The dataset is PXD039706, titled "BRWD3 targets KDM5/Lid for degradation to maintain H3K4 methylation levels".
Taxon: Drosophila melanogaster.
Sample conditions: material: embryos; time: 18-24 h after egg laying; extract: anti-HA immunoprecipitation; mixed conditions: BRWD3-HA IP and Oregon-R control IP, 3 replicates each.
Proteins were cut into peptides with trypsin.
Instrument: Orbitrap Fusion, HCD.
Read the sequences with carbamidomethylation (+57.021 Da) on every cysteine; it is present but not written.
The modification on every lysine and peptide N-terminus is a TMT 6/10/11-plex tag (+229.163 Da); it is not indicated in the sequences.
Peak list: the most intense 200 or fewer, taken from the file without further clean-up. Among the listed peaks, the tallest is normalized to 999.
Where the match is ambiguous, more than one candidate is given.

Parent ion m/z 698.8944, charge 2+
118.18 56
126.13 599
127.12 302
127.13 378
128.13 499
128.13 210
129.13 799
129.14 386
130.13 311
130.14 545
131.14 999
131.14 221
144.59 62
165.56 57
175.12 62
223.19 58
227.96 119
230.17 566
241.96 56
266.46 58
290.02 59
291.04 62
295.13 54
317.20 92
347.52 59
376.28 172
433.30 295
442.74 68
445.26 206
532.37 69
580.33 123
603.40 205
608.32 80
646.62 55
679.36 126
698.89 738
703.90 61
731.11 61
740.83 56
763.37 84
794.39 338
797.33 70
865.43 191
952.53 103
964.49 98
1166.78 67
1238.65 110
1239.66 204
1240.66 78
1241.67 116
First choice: SQYADAVGK - 99%
Molecular formula: C56[13C]8H103N13[15N]2O19
Precursor mass error: -1.5 ppm
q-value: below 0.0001
Taxon: Drosophila melanogaster
Order not fixed by the main ion series: none
Ions assigned: reporter ion at 126.13; reporter ion at 127.12; reporter ion at 127.13; reporter ion at 128.13; reporter ion at 128.13; reporter ion at 129.13; reporter ion at 129.14; reporter ion at 130.13; reporter ion at 130.14; reporter ion at 131.14; reporter ion at 131.14; whole tag at 230.17; b1 at 317.20; y1 at 376.28; y2 at 433.30; b2 at 445.26; y3 at 532.37; a3 at 580.33; y4 at 603.40; b3 at 608.32; b4 at 679.36; p^2+ at 698.89; b5 at 794.39; b6 at 865.43; y7 at 952.53; b7 at 964.49